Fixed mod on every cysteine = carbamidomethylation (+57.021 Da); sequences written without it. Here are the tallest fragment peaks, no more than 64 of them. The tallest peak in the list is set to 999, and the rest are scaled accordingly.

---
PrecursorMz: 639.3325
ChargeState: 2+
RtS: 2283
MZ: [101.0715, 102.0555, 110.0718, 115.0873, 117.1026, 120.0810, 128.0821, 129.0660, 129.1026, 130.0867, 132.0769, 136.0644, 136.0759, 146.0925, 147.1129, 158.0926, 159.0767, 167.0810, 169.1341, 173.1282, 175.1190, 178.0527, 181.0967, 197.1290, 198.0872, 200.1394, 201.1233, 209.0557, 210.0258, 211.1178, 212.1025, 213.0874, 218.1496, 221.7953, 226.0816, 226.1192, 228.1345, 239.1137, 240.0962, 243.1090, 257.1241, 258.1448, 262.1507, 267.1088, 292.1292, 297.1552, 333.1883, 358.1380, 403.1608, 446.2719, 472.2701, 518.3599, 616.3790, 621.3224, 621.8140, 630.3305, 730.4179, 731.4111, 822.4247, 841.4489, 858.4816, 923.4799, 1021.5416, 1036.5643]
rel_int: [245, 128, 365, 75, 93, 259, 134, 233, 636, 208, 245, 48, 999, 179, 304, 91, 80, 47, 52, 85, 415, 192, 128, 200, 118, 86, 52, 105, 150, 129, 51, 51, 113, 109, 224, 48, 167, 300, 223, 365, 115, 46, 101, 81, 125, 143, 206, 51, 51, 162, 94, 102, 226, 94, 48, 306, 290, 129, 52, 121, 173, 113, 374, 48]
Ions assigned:
* 101.0715 = a1
* 136.0759 = imm(Y)
* 158.0926 = y1-NH3
* 159.0767 = internal-AS
* 175.1190 = y1
* 239.1137 = b2-H2O
* 240.0962 = b2-NH3
* 243.1090 = internal-QN
* 257.1241 = b2
* 262.1507 = y2
* 292.1292 = internal-QY
* 333.1883 = y3
* 403.1608 = b3-NH3
* 446.2719 = y4
* 616.3790 = y6
* 630.3305 = p-H2O^2
* 730.4179 = y7
* 841.4489 = y8-NH3
* 858.4816 = y8
* 1021.5416 = y9
Leading candidate: QQYQNGLLASR (99%)
Mods: none
Monoisotopic mass: 1276.6524 Da
Explained intensity: 45%
Source protein: Metal transporter CNNM4 (CNNM4, Q6P4Q7)
Location: 714-724
Protein's organism: Homo sapiens
Residues the ladder does not order: G6-L7

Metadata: This one is from Homo sapiens. Conditions of this sample: material: colon tissue; method: LC-MS/MS, Q Exactive HF. Cleavage enzyme: trypsin. Fragmentation: HCD.